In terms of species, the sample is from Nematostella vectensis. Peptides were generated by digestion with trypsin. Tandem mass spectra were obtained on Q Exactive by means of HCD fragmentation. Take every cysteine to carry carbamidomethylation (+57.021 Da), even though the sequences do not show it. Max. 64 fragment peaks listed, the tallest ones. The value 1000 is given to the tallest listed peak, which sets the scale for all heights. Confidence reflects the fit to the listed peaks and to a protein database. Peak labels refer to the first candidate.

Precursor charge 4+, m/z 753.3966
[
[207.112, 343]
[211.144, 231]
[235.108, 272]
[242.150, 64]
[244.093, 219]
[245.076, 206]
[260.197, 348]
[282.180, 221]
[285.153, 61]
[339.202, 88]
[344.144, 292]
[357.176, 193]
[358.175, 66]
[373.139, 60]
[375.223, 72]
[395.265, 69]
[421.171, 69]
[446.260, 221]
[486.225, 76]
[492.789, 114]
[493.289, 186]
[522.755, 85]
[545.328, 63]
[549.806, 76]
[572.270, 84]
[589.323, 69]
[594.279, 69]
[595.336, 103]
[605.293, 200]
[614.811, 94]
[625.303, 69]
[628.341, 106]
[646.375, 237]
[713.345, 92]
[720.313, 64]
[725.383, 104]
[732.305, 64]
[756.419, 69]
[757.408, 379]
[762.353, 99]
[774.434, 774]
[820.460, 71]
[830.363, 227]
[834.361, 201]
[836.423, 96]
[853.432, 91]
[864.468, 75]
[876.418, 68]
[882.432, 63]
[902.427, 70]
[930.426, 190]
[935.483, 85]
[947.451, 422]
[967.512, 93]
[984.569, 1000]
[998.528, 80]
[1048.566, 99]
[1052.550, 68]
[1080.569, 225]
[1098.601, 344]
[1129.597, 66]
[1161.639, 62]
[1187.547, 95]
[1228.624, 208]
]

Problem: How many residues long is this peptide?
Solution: 29 residues in total.

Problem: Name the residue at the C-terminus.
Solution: Lysine, i.e. K.

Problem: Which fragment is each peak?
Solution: y2 +IK (260.197), y3 +D (375.223), y4 +A (446.260), y5 +V (545.328), y6 +T (646.375), y7 +Q (774.434), y9 +PI (984.569), y9++ (492.789), y10++ +N (549.806), b2 +AY (235.108), b4 +AD (421.171), b6 +AL (605.293), b7 +D (720.313), b8 +N (834.361), b9 +I (947.451), b12 +PLA (1228.624), y7-H2O (756.419), y7-NH3 (757.408), b9-NH3 (930.426), a2 (207.112), IP internal (211.144), IQ internal (242.150), EN internal (244.093), PLA internal (282.180), GLN internal (285.153), PIQ internal (339.202), IPLA internal (395.265)

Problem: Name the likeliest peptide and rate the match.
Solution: AYADALDNIPLALAENSGLNPIQTVADIK - firm, 99%

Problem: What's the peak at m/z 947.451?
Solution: The peak at m/z 947.451 is b9: the first 9 residues (AYADALDNI), charge 1+.